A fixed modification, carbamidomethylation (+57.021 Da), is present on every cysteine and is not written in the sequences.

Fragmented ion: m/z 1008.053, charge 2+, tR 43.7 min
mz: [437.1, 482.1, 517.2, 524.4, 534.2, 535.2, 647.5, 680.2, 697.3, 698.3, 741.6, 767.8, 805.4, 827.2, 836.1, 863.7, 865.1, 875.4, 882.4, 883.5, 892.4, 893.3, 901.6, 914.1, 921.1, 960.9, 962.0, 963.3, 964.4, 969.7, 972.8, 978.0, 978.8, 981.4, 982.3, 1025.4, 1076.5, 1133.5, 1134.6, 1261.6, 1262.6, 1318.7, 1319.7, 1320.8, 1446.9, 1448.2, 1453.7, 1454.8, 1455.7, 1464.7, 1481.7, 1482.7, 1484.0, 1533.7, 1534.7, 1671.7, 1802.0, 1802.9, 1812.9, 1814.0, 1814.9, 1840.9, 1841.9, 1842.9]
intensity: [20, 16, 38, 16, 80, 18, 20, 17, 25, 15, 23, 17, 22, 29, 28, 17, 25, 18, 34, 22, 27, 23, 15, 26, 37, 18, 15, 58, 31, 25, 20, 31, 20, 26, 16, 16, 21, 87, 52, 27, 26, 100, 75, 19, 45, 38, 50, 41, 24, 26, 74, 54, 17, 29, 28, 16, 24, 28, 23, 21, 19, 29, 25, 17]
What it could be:
1. GRMHSKGKGIASSALPYVR (almost certain, 99%)
Mods: none | Elemental formula: C87H147N29O24S | Theoretical neutral mass: 2014.0894 Da | Bond coverage: 15 of 18 | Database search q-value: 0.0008 | Protein match: Small ribosomal subunit protein uS15 (rps13, P28189) | Protein positions: 2-20 | Measured neutral mass: 2014.091 Da | Order not shown by the fragments: G1-R2, S13-A14, Y17-V18
Annotated peaks: 437.1 is y3, 534.2 is y4, 647.5 is y5, 805.4 is y7, 892.4 is y8, 963.3 is y9, 1076.5 is y10, 1133.5 is y11, 1261.6 is y12, 1318.7 is y13, 1446.9 is y14, 1533.7 is y15, 836.1 is y16++, 1802.0 is y17, 901.6 is y17++, 482.1 is b4, 697.3 is b6, 882.4 is b8, 1481.7 is b15, 741.6 is b15++, 1840.9 is b18, 921.1 is b18++, 517.2 is y4-NH3, 875.4 is y8-NH3, 680.2 is b6-NH3, 1464.7 is b15-NH3, 1812.9 is a18, 535.2 is y4 isotope, 883.5 is b8 isotope, 964.4 is y9 isotope, 1134.6 is y11 isotope, 1262.6 is y12 isotope, 1319.7 is y13 isotope, 1482.7 is b15 isotope, 1534.7 is y15 isotope, 1802.9 is y17 isotope, 1841.9 is b18 isotope

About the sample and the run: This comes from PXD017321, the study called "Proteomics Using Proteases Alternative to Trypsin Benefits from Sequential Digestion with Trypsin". Origin (species): Schizosaccharomyces pombe OY26. The sample: strain: oy26; material: whole cell lysate; extract: in-gel digest with AspN. Digestion enzyme: Asp-N. MS instrument: LTQ Orbitrap Elite | fragmentation: CID. Low-resolution MS/MS; allow 0.5 m/z on fragment masses.